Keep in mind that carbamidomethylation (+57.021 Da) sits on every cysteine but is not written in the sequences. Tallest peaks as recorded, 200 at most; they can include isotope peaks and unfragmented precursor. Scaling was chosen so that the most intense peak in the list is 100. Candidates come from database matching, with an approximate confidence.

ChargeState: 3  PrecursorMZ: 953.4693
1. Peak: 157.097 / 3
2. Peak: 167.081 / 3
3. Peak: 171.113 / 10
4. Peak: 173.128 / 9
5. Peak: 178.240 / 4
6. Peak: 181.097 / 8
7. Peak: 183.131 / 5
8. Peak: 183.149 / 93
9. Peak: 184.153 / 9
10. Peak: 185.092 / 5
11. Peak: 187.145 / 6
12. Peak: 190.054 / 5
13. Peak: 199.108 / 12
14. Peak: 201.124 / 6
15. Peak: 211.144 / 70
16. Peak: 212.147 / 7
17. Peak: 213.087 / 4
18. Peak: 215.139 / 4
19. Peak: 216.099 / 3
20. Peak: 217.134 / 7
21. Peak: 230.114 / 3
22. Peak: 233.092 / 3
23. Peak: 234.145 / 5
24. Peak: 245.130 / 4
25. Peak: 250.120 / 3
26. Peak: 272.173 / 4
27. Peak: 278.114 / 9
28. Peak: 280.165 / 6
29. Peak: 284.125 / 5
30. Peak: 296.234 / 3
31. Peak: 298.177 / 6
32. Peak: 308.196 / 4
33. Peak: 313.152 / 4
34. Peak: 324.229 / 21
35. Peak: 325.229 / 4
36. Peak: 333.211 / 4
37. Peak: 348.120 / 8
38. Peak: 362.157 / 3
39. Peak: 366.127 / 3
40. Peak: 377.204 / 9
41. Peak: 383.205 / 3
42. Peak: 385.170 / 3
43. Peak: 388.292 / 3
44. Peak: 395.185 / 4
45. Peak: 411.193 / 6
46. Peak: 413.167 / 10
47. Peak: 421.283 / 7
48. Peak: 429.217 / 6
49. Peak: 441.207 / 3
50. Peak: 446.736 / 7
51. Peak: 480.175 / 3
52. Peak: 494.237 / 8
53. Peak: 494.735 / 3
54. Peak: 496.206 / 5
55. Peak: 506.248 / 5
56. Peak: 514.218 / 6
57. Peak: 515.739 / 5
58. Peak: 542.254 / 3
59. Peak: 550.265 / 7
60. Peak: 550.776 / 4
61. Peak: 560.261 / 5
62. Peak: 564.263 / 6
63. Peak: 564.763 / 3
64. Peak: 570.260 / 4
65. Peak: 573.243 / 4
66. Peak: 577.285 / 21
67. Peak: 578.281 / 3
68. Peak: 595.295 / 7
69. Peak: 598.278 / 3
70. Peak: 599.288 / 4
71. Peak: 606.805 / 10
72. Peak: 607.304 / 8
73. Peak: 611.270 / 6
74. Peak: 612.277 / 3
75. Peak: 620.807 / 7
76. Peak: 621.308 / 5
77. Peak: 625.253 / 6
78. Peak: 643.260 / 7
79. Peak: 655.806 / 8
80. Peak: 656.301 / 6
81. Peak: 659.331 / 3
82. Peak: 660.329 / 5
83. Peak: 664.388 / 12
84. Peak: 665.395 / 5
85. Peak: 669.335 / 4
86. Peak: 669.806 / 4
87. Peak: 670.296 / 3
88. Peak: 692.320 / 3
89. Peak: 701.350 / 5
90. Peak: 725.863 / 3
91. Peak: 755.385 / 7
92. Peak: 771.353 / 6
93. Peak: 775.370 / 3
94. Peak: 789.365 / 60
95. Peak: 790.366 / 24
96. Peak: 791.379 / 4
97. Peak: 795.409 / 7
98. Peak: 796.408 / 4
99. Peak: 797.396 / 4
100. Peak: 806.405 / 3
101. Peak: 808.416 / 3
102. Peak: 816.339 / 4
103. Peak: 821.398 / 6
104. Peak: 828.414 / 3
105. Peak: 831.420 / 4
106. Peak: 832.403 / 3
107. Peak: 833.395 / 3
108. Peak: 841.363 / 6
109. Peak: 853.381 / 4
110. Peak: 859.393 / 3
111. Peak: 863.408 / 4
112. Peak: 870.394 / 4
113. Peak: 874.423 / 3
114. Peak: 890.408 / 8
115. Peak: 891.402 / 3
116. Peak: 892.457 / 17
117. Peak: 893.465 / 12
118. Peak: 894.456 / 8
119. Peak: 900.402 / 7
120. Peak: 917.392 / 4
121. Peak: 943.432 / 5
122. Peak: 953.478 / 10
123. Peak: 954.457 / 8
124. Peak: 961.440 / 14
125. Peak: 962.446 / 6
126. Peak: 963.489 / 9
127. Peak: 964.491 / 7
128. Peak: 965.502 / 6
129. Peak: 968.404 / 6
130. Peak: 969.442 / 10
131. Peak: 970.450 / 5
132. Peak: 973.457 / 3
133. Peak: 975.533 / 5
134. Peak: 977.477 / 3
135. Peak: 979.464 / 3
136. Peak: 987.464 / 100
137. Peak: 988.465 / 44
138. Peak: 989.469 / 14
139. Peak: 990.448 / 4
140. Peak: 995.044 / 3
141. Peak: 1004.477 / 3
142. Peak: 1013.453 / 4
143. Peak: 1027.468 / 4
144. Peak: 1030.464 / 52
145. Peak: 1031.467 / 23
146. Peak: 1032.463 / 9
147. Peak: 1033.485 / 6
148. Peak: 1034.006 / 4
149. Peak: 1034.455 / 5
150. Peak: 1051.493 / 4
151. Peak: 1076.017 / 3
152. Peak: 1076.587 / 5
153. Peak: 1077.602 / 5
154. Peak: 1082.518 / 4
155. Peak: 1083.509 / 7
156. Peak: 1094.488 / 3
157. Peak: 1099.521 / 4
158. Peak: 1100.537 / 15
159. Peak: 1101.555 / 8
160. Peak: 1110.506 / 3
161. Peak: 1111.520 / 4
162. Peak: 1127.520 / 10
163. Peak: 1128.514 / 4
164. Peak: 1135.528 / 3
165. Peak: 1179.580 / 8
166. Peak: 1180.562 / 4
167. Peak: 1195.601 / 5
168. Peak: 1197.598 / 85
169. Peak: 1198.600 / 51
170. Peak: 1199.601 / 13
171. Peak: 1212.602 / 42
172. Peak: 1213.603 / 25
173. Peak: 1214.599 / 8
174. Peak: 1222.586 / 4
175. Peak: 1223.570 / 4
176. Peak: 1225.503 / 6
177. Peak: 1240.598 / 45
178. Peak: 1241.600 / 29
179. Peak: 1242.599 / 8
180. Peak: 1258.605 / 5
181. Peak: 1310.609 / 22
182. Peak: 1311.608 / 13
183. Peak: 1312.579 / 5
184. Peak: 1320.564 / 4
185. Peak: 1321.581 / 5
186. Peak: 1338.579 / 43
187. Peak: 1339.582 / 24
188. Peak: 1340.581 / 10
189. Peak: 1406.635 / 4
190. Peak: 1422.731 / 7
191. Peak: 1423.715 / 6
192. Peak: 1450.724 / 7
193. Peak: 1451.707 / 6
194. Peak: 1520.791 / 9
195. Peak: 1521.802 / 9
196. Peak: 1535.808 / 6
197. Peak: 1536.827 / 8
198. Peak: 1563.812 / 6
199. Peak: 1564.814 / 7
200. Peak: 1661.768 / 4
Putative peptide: LTQDSRMES(+79.97)PIPILPLPTPDAETEK - confident, 99%
Modifications: phosphorylation on S9
Molecular formula: C121H201N30O45PS
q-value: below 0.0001
Stretches of unproven order: L1-T2, D4-R6, S9-P10, P12-L14, T23-K25
Ions assigned: 171.113 [int PT-CO], 181.097 [int PT-H2O], 183.149 [int PI-CO], 184.153 [int PI-CO isotope], 185.092 [int PD-CO], 187.145 [a2], 199.108 [int PT], 211.144 [int PI], 212.147 [int PI isotope], 213.087 [int PD], 215.139 [b2], 230.114 [int TQ], 284.125 [int PDA], 308.196 [int PIP], 324.229 [int IPI], 325.229 [int IPI isotope], 377.204 [y3], 385.170 [int TPDA], 395.185 [y7^2], 413.167 [int PDAE], 421.283 [int PIPI], 494.237 [y9^2], 494.735 [y9^2 isotope], 506.248 [y4], 514.218 [int PDAET], 515.739 [b9-H3PO4^2], 550.776 [y10^2], 560.261 [y5-NH3], 564.263 [b10-H3PO4^2], 564.763 [b10-H3PO4^2 isotope], 577.285 [y5], 611.270 [int PTPDAE], 612.277 [int PTPDAE isotope], 620.807 [b11-H3PO4^2], 621.308 [b11-H3PO4^2 isotope], 643.260 [int PDAETE], 669.335 [b12-H3PO4^2], 692.320 [y6], 701.350 [b6], 725.863 [b13-H3PO4^2], 771.353 [y7-H2O], 789.365 [y7], 790.366 [y7 isotope], 832.403 [b7], 890.408 [y8], 943.432 [b8-H2O], 961.440 [b8], 962.446 [b8 isotope], 969.442 [y9-H2O], 970.450 [y9-H2O isotope], 987.464 [y9], 988.465 [y9 isotope], 989.469 [y9 2nd isotope], 1030.464 [b9-H3PO4], 1031.467 [b9-H3PO4 isotope], 1032.463 [b9-H3PO4 2nd isotope], 1083.509 [y10-NH3], 1100.537 [y10], 1127.520 [b10-H3PO4], 1128.514 [b10-H3PO4 isotope], 1179.580 [y11-H2O], 1180.562 [y11-NH3], 1197.598 [y11], 1198.600 [y11 isotope], 1199.601 [y11 2nd isotope], 1225.503 [b10], 1240.598 [b11-H3PO4], 1241.600 [b11-H3PO4 isotope], 1242.599 [b11-H3PO4 2nd isotope], 1258.605 [y22^2], 1320.564 [b11-H2O], 1338.579 [b11], 1339.582 [b11 isotope], 1340.581 [b11 2nd isotope], 1450.724 [b13-H3PO4], 1563.812 [b14-H3PO4], 1564.814 [b14-H3PO4 isotope]

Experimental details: Derived from Mus musculus. Experimental condition: strain: C57; material: sensorimotor cortex homogenate; treatment: alpha-synuclein preformed fibrils; time: 3 months post-injection; extract: phosphopeptide enrichment (PolyMAC). The proteins underwent trypsin digestion. Instrument: Orbitrap Fusion Lumos, HCD.